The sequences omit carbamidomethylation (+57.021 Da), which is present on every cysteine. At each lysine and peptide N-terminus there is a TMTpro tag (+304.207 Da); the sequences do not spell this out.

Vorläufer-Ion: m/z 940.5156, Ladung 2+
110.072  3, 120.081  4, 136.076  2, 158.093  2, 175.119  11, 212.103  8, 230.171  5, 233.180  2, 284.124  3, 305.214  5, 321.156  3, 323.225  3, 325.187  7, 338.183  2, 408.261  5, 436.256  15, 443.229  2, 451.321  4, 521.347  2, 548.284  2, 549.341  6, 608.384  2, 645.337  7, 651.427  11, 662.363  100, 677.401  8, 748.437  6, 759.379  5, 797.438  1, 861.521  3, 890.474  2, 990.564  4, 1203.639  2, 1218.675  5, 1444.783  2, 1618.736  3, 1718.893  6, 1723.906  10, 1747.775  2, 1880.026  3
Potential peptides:
1. MIQALELDPNLYR: firm, 99%
Modifications: only the fixed ones
Chemical formula: C78[13C]7H139N19[15N]2O24S
Calculated monoisotopic mass: 1879.0198 Da
Source protein: Myosin-14 (MYH14, Q7Z406)
Fragment annotation:
mz,ion
175.119,y(1)+ +R
338.183,y(2)+ +Y
662.363,y(5)+ +PNL
890.474,y(7)+ +LD
1203.639,y(10)+ +ALE
1444.783,y(12)+ +IQ
436.256,b(1)+ +M
549.341,b(2)+ +I
677.401,b(3)+ +Q
748.437,b(4)+ +A
861.521,b(5)+ +L
990.564,b(6)+ +E
1218.675,b(8)+ +LD
158.093,y(1)-NH3+
321.156,y(2)-NH3+
548.284,y(4)-NH3+
645.337,y(5)-NH3+
759.379,y(6)-H2O+
408.261,a(1)+
521.347,a(2)+
1880.026,prec+
212.103,internal-PN
325.187,internal-PNL
136.076,imm Y
305.214,whole tag

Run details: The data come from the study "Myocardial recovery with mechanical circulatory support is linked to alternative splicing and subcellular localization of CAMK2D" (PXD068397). organism=Homo sapiens. The digest was prepared with trypsin. Tandem mass spectra were obtained on Q Exactive HF-X. These are deconvoluted peaks, so an ion of higher charge, the precursor included, can appear at its 1+ m/z.